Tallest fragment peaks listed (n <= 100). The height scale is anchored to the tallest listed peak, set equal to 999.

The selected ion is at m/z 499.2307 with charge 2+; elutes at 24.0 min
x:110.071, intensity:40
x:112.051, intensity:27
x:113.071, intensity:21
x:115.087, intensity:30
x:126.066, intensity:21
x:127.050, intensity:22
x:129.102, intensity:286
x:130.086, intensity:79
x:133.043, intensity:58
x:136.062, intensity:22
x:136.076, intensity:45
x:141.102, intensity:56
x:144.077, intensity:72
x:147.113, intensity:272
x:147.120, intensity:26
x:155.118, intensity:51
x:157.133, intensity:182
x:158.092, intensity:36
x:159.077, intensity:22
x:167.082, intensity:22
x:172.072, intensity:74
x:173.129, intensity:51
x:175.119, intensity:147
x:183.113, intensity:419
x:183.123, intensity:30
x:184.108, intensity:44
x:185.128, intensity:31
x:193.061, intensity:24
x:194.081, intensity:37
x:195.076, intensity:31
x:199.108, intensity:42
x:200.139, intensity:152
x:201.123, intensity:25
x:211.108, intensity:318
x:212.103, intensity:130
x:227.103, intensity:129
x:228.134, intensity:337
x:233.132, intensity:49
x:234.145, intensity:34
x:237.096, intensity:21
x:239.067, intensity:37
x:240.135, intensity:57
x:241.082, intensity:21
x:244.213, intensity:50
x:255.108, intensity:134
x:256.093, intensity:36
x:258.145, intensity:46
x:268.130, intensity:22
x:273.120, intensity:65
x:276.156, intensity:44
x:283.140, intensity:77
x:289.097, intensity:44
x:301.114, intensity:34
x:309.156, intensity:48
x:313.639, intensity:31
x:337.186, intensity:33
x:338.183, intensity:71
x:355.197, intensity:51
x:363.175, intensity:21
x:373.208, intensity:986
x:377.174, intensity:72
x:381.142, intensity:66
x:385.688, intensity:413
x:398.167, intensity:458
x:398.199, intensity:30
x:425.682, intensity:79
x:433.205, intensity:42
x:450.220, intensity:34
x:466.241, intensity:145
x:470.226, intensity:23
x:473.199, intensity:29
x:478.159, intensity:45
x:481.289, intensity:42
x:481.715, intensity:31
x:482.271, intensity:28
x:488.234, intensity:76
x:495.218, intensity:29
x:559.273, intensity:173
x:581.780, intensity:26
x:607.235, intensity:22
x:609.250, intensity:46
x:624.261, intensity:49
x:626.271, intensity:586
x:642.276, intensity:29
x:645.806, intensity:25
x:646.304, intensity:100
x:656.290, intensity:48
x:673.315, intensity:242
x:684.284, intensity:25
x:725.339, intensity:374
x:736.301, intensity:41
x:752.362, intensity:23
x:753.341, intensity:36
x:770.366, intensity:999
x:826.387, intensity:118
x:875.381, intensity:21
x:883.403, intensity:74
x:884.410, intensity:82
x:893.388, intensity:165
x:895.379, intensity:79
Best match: NGTVC(+57.02)QYR 0.99
Formula: C40H64N14O14S; Monoisotopic mass: 996.4447 Da; Error: +2.1 ppm; Backbone bonds with an ion: 7 of 7; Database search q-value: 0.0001; Protein: MIB/HERC2 domain-containing protein (EHI_188760, C4M2U3); Neutral mass: 996.447 Da
Peaks accounted for: y1 +R 175.119; y2 +Y 338.183; y3 +Q 466.241; y4 +C(+57.02) 626.271; y4^2 313.639; y5 +V 725.339; y5^2 363.175; y6 +T 826.387; y7 +G 883.403; b2 +NG 172.072; b3 +T 273.120; y1-NH3 158.092; y4-NH3 609.250; y7-H2O^2 433.205; b3-H2O 255.108; b3-NH3 256.093; a2 144.077; int(GTV-H2O) 240.135; int(GTV) 258.145; imm. C(cam) 133.043; imm. Y 136.076
Probably co-isolated: LNPNADPEK/2 at m/z 499.25, with y1 147.113; b2 228.134; y2 276.156; y3 373.208; y4 488.234; y5 559.273; y6 673.315; y7 770.366; y8 884.410

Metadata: The sample was obtained from Entamoeba histolytica HM-1:IMSS. Digestion was done with trypsin. Mass spectrometer used: Orbitrap Fusion Lumos.